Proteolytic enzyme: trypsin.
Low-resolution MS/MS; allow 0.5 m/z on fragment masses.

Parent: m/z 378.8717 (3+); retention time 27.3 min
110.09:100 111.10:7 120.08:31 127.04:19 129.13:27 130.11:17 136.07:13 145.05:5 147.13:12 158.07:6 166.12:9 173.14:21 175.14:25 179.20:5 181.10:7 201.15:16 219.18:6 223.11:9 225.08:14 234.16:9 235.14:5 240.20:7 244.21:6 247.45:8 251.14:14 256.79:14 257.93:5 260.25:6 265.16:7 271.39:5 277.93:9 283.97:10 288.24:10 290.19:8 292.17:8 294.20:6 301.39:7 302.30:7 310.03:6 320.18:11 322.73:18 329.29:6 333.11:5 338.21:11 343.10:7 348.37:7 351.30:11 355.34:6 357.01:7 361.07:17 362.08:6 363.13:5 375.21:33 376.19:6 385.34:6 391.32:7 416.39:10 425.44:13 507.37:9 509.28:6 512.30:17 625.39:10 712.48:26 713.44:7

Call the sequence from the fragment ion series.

For the precursor at m/z 378.8717 in charge state 3+, the neutral mass is 1133.593 Da.

y ladder (C-terminus first), start = water + proton (19.018):
y1 175.14: +156.12 = R
y2 288.24: +113.10 = L/I
y3 375.21: +86.97 = S
y4 512.30: +137.09 = H
y5 625.39: +113.09 = L/I
y6 712.48: +87.09 = S
Whole peptide (MH+) minus the last y ion: 422.12 = residues left unassigned

The steps fix (422.12 Da)SLHSLR, where a mass stands for residues that they leave open. I and L are not distinguished.

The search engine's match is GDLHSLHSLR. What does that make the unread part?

422.12 Da is GDLH, whose residues add up to 422.191.
The peptide's calculated mass is 1133.594 Da.

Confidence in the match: 0.99
Peak assignments:
- 110.09: imm. H
- 375.21: y3
- 712.48: y6
- 175.14: y1
- 173.14: b2
- 512.30: y4
- 256.79: y4 2+
- 425.44: y7 2+
- 625.39: y5
- 288.24: y2
- 713.44: y6 isotope
- 376.19: y3 isotope
- 158.07: y1-NH3
- 145.05: a2